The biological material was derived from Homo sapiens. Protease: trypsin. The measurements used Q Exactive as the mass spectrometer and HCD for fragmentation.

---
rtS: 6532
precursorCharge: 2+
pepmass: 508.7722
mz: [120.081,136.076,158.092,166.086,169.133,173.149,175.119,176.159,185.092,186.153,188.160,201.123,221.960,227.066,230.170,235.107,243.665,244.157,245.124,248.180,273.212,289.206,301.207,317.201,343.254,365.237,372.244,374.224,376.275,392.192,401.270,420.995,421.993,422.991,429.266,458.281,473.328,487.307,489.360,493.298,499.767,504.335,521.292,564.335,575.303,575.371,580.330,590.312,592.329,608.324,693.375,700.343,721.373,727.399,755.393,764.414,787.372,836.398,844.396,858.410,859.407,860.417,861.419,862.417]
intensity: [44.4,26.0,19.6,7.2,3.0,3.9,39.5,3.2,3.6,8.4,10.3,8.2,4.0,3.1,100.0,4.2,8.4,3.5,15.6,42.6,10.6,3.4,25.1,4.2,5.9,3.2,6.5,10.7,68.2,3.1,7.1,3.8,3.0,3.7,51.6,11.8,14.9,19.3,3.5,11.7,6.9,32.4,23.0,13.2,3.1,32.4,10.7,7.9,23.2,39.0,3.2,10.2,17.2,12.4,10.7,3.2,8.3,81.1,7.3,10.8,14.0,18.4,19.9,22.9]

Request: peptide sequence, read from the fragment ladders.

The precursor ion at m/z 508.7722 carries charge 2+, so its neutral mass is 1015.530 Da.

b series, N-terminal residue first, counted from a proton (1.007):
b1 317.201: +316.194 = S with the terminal +229.16
b2 374.224: +57.023 = G
b3 521.292: +147.068 = F
b4 608.324: +87.032 = S
b5 755.393: +147.069 = F
The gap from the last b ion to the whole peptide (MH+, less water) is 243.13, which corresponds to a gap, perhaps R + S

Putting the steps together: [TMT6plex]-SGFSF(243.13 Da). This is not a full sequence.

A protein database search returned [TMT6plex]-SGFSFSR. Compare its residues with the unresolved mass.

- SR: calculated 243.133, observed 243.13
Calculated mass 1015.529 Da; observed 1015.530 Da.

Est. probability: 98%
Fragment assignments: {"F immonium": 120.08, "y1-NH3": 158.09, "y1": 175.12, "cleaved tag": 230.17, "y2-NH3": 245.12, "a1": 289.21, "b1": 317.20, "b2": 374.22, "y3-NH3": 392.19, "a3": 493.30, "p-H2O²⁺": 499.77, "b3": 521.29, "a4": 580.33, "b4-H2O": 590.31, "b4": 608.32, "y6": 700.34, "a5": 727.40, "b5": 755.39}